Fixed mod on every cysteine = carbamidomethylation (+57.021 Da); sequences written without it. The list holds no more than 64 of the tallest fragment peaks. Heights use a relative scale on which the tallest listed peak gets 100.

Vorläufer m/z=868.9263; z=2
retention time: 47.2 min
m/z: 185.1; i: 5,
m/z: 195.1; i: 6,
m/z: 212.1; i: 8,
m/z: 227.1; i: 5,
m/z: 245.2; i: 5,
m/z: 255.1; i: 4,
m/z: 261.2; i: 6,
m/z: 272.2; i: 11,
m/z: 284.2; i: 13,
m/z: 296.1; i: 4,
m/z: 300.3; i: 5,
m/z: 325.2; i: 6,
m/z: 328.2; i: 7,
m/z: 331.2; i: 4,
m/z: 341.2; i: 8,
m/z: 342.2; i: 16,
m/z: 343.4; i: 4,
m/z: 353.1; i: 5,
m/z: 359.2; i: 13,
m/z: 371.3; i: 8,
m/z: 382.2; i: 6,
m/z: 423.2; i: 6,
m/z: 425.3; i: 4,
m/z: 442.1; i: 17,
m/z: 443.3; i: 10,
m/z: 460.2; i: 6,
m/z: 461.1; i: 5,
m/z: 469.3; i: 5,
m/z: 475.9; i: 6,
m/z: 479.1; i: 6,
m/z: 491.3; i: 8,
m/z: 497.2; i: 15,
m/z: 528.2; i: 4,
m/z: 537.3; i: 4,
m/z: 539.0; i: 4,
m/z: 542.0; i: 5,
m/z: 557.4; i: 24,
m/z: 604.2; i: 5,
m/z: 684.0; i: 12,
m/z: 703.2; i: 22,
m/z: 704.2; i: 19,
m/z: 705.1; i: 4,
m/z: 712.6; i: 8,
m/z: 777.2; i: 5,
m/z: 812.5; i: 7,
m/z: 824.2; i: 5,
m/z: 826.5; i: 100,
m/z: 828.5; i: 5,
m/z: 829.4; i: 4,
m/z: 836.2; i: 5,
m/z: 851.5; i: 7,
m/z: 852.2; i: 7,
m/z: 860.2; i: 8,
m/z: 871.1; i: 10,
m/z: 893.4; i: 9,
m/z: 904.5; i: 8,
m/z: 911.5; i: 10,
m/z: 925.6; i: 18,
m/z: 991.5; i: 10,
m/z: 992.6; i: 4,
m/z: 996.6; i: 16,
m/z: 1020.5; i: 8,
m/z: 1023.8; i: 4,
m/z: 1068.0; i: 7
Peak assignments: 255.1 = y2-NH3, 272.2 = y2, 284.2 = b3, 341.2 = b4, 469.3 = y4-NH3, 497.2 = b6-H2O, 557.4 = y5, 812.5 = b9, 826.5 = y8, 893.4 = b10-H2O, 911.5 = b10, 925.6 = y9, 996.6 = y10
Call: GPEGSSPEAVPGDATIPR, fairly confident, 90%
Formula: C73H117N21O28
Intensity explained: 39%
Backbone bonds with an ion: 7 of 17
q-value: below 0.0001
From protein: Polyamine-modulated factor 1 (Pmf1, Q9CPV5)
Organism: Mus musculus
Measured neutral mass: 1735.838 Da
Residues the ladder does not order: G1-E3, S5-E8, P11-D13, A14-I16, P17-R18

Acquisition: Source species: Mus musculus. The protease here was trypsin. MS/MS on Orbitrap Eclipse, fragmentation by HCD. Fragment m/z values are accurate only to about 0.5.